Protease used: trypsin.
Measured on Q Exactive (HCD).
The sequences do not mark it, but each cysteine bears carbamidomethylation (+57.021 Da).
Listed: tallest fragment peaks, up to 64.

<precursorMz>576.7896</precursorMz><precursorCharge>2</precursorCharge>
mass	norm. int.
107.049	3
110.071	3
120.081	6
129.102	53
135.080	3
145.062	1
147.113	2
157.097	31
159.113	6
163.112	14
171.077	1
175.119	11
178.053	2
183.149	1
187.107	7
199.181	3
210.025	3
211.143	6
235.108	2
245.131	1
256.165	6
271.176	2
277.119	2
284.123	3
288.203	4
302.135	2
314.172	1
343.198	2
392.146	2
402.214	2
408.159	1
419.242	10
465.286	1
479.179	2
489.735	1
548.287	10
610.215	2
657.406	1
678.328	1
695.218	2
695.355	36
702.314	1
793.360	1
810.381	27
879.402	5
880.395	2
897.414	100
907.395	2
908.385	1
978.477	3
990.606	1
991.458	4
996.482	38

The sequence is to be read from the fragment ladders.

The neutral mass calculated from the precursor m/z 576.7896 and charge 2+ is 1151.565 Da.

y ladder, read from the C-terminal end, beginning with water plus a proton (19.018):
y1 175.119: +156.101 = R
y2 288.203: +113.084 = L/I
y3 419.242: +131.039 = M
y4 548.287: +129.045 = E
y5 695.355: +147.068 = F
y6 810.381: +115.026 = D
y7 897.414: +87.033 = S
y8 996.482: +99.068 = V
From the final y ion to the full peptide (MH+): 156.09 = a gap that could be R, or G + V

Reading from the N-terminal end, the b series starts at a proton (1.007):
b ion 157.097: +156.090 = a gap that could be R, or G + V
b ion 256.165: +99.068 = V
b ion 343.198: +87.033 = S

So far the sequence reads [156.090]VSDFEMLR, with masses in place of the unread parts. L = Leu or Ile.

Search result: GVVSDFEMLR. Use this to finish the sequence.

GV accounts for the 156.090 gap (calc. 156.090).
Calculated mass 1151.564 Da; observed 1151.565 Da.

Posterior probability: 0.99
Fragment assignments:
y1 175.12
y2 288.20
y3 419.24
y4 548.29
y5 695.36
y6 810.38
y7 897.41
y8 996.48
b2 157.10
b3 256.17
b4 343.20
y2-NH3 271.18
y3-NH3 402.21
y5-NH3 678.33
y6-NH3 793.36
y7-H2O 879.40
y7-NH3 880.40
y8-H2O++ 489.74
a2 129.10
int VS-CO 159.11
int VS 187.11
int ML 245.13
int FE 277.12
int VSD-H2O 284.12
int VSD 302.14
int DFE 392.15
int FEM 408.16
int SDFE 479.18
imm F 120.08